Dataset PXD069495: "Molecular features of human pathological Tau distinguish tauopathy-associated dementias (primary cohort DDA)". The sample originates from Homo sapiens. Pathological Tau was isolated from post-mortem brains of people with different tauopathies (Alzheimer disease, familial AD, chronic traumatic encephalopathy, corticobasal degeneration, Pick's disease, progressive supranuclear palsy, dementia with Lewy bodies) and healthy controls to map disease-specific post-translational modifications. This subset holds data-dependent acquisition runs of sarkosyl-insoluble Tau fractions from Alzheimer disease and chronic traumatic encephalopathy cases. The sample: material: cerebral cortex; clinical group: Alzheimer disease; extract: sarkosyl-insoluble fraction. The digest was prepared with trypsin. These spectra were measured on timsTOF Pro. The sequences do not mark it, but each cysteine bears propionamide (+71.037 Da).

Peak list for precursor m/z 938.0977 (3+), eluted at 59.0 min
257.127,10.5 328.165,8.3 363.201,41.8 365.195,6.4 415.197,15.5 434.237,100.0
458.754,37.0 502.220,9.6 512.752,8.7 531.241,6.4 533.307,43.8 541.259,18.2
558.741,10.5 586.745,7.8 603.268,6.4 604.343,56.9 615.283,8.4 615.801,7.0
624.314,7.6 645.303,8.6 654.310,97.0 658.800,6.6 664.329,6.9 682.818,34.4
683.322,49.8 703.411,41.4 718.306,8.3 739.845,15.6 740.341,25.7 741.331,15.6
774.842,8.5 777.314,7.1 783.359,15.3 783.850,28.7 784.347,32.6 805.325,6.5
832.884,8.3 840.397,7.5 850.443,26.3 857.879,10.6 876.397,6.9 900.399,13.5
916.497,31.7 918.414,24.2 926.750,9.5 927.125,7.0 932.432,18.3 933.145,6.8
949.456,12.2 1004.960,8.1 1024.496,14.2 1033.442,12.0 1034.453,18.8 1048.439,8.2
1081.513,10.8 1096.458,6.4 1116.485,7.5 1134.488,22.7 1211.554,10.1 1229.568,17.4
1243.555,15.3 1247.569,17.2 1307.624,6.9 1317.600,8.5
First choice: GAGAASSTDSLDTLSNGPEGCM[+15.9949]VAVATSR
P(correct): 99%
Could also be: none
Modifications: oxidation on M22; Precursor mass error: +2.2 ppm; Explained intensity: 69%; Cleavages seen: 22 of 28; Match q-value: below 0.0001; From protein: Neurofilament heavy polypeptide (NEFH, P12036); Residues: 67-95; Order not shown by the fragments: G1-A4, P18-E19, T27-R29
Assigned peaks:
y4: 434.237
y12^2: 654.310
y6: 604.343
y13^2 13C: 683.322
y5: 533.307
y3: 363.201
y7: 703.411
y13^2: 682.818
y8: 850.443
y14^2 13C: 740.341
b11: 918.414
b13: 1134.488
parent-17^3: 932.432
y10^2: 541.259
b14-18: 1229.568
b14: 1247.569
y14^2: 739.845
b6: 415.197
y15^2: 783.359
y9: 1024.496
b11-18: 900.399
b12: 1033.442
y10: 1081.513
b4: 257.127
b7: 502.220
y9^2: 512.752
y12-18^2: 645.303
y15-17^2: 774.842
b5: 328.165
b9: 718.306
b13-18: 1116.485
y12: 1307.624
b10: 805.325
b8: 603.268